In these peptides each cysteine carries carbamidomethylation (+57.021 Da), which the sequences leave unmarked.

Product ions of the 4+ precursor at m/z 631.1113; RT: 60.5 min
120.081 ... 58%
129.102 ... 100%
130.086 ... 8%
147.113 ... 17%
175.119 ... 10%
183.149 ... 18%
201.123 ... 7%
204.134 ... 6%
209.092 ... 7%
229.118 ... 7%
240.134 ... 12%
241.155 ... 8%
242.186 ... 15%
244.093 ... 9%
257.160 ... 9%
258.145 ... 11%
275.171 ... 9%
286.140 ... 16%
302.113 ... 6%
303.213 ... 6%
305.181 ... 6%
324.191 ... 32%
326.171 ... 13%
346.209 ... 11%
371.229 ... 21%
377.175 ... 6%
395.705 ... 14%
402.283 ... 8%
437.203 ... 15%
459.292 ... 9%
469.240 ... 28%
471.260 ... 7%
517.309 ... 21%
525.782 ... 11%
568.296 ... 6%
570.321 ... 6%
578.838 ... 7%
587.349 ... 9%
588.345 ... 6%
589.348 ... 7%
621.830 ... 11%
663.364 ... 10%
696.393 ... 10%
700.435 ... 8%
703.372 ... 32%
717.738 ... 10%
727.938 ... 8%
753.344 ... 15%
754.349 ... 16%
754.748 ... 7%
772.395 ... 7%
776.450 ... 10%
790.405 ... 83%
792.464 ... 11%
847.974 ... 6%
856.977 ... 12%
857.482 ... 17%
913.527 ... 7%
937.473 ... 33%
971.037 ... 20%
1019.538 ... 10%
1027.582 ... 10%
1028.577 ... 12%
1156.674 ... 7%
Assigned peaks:
m/z 129.102: y(1)-H2O
m/z 371.229: b(3)
m/z 971.037: y(17)(2+)
m/z 147.113: y(1)
m/z 857.482: y(15)(2+) M+1
m/z 242.186: b(2)
m/z 326.171: int PID
m/z 1028.577: y(9)
m/z 856.977: y(15)(2+)
m/z 258.145: y(2)-NH3
m/z 792.464: y(14)(2+)
m/z 346.209: y(3)
m/z 717.738: y(19)(3+)
m/z 696.393: b(6)
m/z 1027.582: y(18)(2+)
m/z 459.292: y(4)
m/z 257.160: y(2)-H2O
m/z 275.171: y(2)
m/z 587.349: y(5)
m/z 727.938: y(13)(2+)
m/z 130.086: y(1)-NH3
m/z 700.435: y(6)
m/z 913.527: y(16)(2+)
m/z 578.838: y(10)(2+)
m/z 1156.674: y(10)
m/z 847.974: y(15)-H2O(2+)
m/z 570.321: y(5)-NH3
m/z 568.296: int PIDIE
Proposed peptide: IKEPIDIEEGIKKEQALQLAQK
Estimated probability: 99%
Competing matches: nothing close
Modified residues: none
Molecular formula: C112H193N29O36
Monoisotopic mass: 2520.4163 Da
Cleavages seen: 16 of 21
Protein's organism: Homo sapiens
Measured neutral mass: 2520.416 Da

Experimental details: The sample under study is from Homo sapiens. Conditions of this sample: clinical group: histologically normal; time: adult; material: frontal cortex; extract: basic reversed-phase peptide fractionation; method: basic reversed-phase fractionation, LTQ Orbitrap Elite; fraction: 19. The experiment used HCD for fragmentation.